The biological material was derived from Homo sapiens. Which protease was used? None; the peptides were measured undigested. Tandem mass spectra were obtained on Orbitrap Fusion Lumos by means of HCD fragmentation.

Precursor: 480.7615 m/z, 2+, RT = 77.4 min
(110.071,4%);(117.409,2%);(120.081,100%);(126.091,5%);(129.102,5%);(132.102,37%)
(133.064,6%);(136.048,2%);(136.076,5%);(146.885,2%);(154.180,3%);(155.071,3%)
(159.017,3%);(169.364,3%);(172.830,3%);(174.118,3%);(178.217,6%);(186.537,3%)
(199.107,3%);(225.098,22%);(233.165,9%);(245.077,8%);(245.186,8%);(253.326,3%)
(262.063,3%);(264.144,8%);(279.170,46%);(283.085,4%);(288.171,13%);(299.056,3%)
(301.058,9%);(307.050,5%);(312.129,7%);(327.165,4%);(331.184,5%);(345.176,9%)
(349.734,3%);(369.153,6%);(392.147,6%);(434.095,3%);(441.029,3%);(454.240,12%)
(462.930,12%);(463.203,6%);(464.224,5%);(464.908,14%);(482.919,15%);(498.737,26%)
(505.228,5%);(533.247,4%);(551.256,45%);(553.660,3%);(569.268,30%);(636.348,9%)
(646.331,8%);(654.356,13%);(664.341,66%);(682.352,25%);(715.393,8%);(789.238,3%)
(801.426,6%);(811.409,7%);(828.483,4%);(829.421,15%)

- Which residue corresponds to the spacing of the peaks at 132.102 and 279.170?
  The step is 147.068; phenylalanine (F) has residue mass 147.068 and matches it.

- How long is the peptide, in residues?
  It contains 9 residues.

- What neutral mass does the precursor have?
  (m/z − 1.00728) × 2 = 959.508 Da.

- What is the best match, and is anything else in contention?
  SHSGLSIFI
Assignment confidence: secure

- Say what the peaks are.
  132.102 is y1; 279.170 is y2; 225.098 is b2; 312.129 is b3; 369.153 is b4; 569.268 is b6; 682.352 is b7; 829.421 is b8; 464.224 is b5-H2O; 551.256 is b6-H2O; 664.341 is b7-H2O; 811.409 is b8-H2O; 654.356 is a7; 801.426 is a8; 345.176 is internal SGLS; 110.071 is Imm-H; 120.081 is Imm-F